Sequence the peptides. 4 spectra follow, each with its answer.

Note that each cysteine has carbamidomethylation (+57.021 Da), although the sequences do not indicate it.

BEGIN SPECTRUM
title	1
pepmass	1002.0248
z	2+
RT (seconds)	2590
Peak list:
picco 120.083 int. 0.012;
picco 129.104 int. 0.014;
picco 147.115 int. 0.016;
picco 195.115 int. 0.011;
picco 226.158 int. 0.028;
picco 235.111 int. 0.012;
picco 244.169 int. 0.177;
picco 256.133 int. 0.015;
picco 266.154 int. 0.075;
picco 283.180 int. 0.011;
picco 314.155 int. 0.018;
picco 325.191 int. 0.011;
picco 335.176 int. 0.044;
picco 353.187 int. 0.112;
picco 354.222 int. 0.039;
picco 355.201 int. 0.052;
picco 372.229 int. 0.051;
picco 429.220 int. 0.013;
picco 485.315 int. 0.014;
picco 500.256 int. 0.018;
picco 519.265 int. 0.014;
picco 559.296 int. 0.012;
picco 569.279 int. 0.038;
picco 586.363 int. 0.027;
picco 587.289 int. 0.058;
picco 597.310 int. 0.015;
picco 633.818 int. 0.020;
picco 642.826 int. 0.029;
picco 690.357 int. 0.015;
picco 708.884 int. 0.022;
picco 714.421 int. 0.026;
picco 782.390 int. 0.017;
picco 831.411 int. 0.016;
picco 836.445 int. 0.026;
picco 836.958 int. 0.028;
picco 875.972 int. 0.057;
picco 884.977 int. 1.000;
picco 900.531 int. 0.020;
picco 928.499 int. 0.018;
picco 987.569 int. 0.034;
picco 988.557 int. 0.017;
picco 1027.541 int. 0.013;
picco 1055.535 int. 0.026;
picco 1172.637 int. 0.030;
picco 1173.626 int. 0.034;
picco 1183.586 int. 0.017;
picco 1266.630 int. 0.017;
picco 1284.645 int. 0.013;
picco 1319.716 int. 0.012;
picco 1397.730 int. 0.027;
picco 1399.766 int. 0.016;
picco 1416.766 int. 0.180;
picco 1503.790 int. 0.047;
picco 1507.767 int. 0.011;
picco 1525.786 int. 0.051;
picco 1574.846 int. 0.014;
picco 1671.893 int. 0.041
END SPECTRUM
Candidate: FSPPASPFGQSSVQTIQPK - confident, 99%
Precursor mass error: +9.5 ppm; Intensity explained: 83%; Backbone bonds with an ion: 16 of 18; Observed mass: 2002.035 Da
Identified fragments: 120.08: imm F, 129.10: y1-H2O, 147.12: y1, 195.12: internal-PP, 226.16: y2-H2O, 235.11: b2, 244.17: y2, 256.13: internal-PAS, 266.15: internal-PPA, 314.16: b3-H2O, 353.19: internal-SPPA, 355.20: y3-NH3, 372.23: y3, 429.22: b4, 485.32: y4, 500.26: b5, 559.30: a6, 569.28: b6-H2O, 586.36: y5, 587.29: b6, 597.31: internal-PPASPF, 708.88: y13^2+, 714.42: y6, 831.41: b8, 836.45: y16^2+, 875.97: y17-H2O^2+, 884.98: y17^2+, 900.53: y8, 928.50: y18^2+, 987.57: y9, 1172.64: y11, 1319.72: y12, 1416.77: y13, 1503.79: y14, 1574.85: y15, 1671.89: y16

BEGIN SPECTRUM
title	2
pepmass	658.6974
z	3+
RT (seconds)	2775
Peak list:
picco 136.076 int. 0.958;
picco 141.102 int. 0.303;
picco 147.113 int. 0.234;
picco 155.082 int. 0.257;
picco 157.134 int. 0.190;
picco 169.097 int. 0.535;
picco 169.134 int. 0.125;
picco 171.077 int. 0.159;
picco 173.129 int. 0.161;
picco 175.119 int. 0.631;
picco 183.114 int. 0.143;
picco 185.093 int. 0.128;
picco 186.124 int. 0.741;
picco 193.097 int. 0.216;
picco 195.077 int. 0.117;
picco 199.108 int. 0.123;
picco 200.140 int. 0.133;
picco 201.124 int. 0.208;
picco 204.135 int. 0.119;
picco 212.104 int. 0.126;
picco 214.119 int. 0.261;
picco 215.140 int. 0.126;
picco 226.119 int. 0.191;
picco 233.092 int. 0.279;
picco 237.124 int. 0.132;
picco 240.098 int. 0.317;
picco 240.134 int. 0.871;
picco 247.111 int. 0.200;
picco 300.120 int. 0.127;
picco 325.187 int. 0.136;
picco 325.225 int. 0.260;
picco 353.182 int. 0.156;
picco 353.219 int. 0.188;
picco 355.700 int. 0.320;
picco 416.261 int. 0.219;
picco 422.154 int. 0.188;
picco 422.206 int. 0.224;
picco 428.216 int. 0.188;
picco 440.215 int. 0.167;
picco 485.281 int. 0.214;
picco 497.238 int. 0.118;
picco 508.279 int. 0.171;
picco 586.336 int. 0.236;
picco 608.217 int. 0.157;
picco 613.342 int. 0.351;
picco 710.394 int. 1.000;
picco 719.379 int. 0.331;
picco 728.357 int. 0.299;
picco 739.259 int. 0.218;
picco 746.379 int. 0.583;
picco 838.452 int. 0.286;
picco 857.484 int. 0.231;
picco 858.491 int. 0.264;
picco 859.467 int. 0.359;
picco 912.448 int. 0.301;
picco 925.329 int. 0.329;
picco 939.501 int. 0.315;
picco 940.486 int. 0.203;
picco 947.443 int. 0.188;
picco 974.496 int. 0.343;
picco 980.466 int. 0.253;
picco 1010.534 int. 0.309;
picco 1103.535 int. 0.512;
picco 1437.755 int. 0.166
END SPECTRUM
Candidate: AIPAALPSDKATGAPGAGPGVR - probable, 90%
Precursor mass error: +0.5 ppm; Intensity explained: 34%; Backbone bonds with an ion: 9 of 21; Observed mass: 1973.070 Da
Identified fragments: 157.13: a2, 175.12: y1, 212.10: internal-GPG, 226.12: internal-GAP, 240.13: internal-PAA, 300.12: internal-PSD, 325.23: a4, 353.22: b4, 355.70: y8^2+, 428.22: internal-PSDK, 485.28: y5, 613.34: y7, 710.39: y8, 719.38: y16^2+, 838.45: y10, 939.50: y11, 1010.53: y12, 1437.76: y16

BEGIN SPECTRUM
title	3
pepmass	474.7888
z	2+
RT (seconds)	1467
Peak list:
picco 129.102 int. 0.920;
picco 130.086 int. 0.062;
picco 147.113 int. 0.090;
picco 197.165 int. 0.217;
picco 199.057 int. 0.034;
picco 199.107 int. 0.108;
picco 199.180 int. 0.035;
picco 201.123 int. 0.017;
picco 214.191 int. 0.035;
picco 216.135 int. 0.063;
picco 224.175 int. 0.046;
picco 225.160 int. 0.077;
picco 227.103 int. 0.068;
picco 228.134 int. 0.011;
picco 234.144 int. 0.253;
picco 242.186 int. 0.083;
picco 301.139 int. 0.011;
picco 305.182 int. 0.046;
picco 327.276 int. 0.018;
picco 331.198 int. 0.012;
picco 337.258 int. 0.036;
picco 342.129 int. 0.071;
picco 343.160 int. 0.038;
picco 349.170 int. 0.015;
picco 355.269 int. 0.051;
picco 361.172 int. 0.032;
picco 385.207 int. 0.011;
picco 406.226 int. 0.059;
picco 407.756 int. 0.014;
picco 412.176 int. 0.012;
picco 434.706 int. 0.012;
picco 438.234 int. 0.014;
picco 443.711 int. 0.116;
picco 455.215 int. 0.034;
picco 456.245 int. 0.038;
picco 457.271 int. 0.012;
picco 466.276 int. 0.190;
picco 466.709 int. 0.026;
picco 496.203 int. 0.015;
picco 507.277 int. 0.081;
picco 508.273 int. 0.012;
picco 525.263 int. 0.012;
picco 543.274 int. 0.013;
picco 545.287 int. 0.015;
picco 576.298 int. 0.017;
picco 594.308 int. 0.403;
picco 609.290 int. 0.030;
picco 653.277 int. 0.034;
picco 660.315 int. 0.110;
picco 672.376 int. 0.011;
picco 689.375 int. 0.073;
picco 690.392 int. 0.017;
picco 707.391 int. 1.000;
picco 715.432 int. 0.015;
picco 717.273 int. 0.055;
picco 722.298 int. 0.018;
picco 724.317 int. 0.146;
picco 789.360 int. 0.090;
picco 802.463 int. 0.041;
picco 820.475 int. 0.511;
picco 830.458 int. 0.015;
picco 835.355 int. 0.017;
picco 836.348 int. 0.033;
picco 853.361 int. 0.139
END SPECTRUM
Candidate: KIISTTASK - confident, 99%
Precursor mass error: -2.2 ppm; Intensity explained: 71%; Backbone bonds with an ion: 8 of 8; Observed mass: 947.563 Da
Identified fragments: 129.10: y1-H2O, 130.09: y1-NH3, 147.11: y1, 201.12: internal-IS, 214.19: a2, 216.14: y2-H2O, 224.18: b2-H2O, 225.16: b2-NH3, 234.14: y2, 242.19: b2, 305.18: y3, 327.28: a3, 337.26: b3-H2O, 355.27: b3, 361.17: internal-STTA, 406.23: y4, 466.28: prec-NH3^2+, 507.28: y5, 576.30: y6-H2O, 594.31: y6, 689.38: y7-H2O, 707.39: y7, 715.43: b7, 802.46: b8, 820.48: y8
Likely also present: PEDLM[Oxidation]DSK, charge 2, m/z 475.71; its peaks: 227.10: b2, 342.13: b3, 349.17: y3, 455.22: b4, 496.20: y4, 609.29: y5, 717.27: b6, 724.32: y6, 853.36: y7

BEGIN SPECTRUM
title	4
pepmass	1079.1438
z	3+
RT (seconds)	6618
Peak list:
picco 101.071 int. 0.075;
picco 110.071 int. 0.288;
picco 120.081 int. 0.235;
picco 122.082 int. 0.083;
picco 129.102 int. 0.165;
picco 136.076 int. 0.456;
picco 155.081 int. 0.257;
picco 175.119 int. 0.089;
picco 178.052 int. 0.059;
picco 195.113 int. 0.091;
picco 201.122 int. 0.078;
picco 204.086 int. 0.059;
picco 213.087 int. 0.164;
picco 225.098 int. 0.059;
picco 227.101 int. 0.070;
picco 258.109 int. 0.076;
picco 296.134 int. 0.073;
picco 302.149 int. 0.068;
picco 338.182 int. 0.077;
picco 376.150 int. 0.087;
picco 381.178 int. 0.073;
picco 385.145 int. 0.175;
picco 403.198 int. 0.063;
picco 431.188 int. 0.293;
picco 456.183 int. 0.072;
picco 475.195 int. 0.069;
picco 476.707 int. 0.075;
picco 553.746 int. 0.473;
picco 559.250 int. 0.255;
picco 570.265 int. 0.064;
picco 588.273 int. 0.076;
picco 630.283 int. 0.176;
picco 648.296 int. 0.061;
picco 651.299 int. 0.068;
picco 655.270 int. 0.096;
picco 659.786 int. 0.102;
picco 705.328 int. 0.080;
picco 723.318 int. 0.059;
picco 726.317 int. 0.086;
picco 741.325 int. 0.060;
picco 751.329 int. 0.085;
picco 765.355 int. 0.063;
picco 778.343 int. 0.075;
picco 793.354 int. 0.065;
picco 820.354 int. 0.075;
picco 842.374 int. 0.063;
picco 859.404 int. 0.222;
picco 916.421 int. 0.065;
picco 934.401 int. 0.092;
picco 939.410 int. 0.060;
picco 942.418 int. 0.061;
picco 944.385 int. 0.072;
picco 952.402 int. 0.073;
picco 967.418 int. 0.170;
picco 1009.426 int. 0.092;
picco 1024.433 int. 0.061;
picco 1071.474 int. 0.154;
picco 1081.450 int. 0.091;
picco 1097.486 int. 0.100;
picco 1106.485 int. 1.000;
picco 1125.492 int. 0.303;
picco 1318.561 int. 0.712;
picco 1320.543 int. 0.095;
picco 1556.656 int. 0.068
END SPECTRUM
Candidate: YSHSLYSEGTPGFEQAYPDPGPEAAQAHGGD - confident, 99%
Precursor mass error: +9.1 ppm; Intensity explained: 79%; Backbone bonds with an ion: 17 of 30; Observed mass: 3234.410 Da
Identified fragments: 101.07: imm Q, 110.07: imm H, 120.08: imm F, 136.08: imm Y, 155.08: internal-PG, 201.12: internal-SL, 213.09: internal-PD, 225.10: internal-SH, 227.10: internal-PE, 258.11: internal-EQ, 302.15: internal-PGF, 338.18: internal-HSL, 376.15: internal-YPD, 381.18: internal-PGPE, 385.15: y4, 403.20: internal-TPGF, 431.19: internal-PGFE, 456.18: y5, 475.20: b4, 476.71: y10^2+, 553.75: y12^2+, 559.25: internal-PGFEQ, 570.27: b5-H2O, 588.27: b5, 630.28: internal-PGFEQA, 655.27: y7, 659.79: y14^2+, 726.32: y8, 741.33: y15^2+, 751.33: b6, 778.34: b14^2+, 820.35: b7-H2O, 842.37: b15^2+, 934.40: y10-H2O, 952.40: y10, 967.42: b8, 1009.43: y11, 1024.43: b9, 1097.49: y22-H2O^2+, 1106.49: y12, 1125.49: b10, 1318.56: y14

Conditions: The material is from Homo sapiens. Fragmentation by HCD.